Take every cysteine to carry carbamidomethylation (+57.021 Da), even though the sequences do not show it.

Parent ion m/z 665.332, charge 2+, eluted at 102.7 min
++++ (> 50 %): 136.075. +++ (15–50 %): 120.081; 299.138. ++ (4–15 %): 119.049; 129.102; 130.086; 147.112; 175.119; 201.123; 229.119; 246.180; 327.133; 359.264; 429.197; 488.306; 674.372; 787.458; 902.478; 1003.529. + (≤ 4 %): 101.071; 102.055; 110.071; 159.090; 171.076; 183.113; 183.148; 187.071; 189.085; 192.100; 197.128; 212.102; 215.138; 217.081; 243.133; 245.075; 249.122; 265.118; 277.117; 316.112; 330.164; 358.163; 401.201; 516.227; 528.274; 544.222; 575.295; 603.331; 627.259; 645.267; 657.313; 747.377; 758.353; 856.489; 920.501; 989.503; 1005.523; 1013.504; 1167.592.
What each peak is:
m/z 147.112: y1
m/z 246.180: y2
m/z 359.264: y3
m/z 488.306: y4
m/z 603.331: y5
m/z 674.372: y6
m/z 787.458: y7
m/z 902.478: y8
m/z 1003.529: y9
m/z 327.133: b2
m/z 129.102: y1-H2O
m/z 130.086: y1-NH3
m/z 299.138: a2
m/z 187.071: int AD
m/z 189.085: int TD-CO
m/z 201.123: int DL-CO
m/z 215.138: int EL-CO
m/z 217.081: int TD
m/z 229.119: int DL
m/z 243.133: int EL
m/z 245.075: int DE
m/z 265.118: int YT
m/z 316.112: int ADE
m/z 330.164: int TDL
m/z 401.201: int TDLA
m/z 429.197: int LADE
m/z 102.055: Imm-E
m/z 136.075: Imm-Y
Sequence: YYTDLADELVK (prob. 99%)
Modified residues: none | Chemical formula: C61H92N12O21 | Monoisotopic mass: 1328.6500 Da | Intensity explained: 77% | Cleavages seen: 9 of 10 | Source protein: pyruvate carboxylase (MEDL_25754, A0A8S3RTJ0) | Protein's organism: Mytilus edulis | Observed mass: 1328.649 Da | Order taken from the database: none

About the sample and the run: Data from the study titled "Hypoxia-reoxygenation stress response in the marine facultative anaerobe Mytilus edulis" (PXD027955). The origin of the sample is Mytilus edulis. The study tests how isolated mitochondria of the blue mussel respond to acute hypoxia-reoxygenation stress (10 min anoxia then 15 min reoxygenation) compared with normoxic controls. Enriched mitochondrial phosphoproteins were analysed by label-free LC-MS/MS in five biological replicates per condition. Sample conditions: material: digestive gland mitochondria; extract: phosphoprotein enrichment; treatment: normoxic control. Cleavage enzyme: trypsin. The peptides were measured on Q Exactive.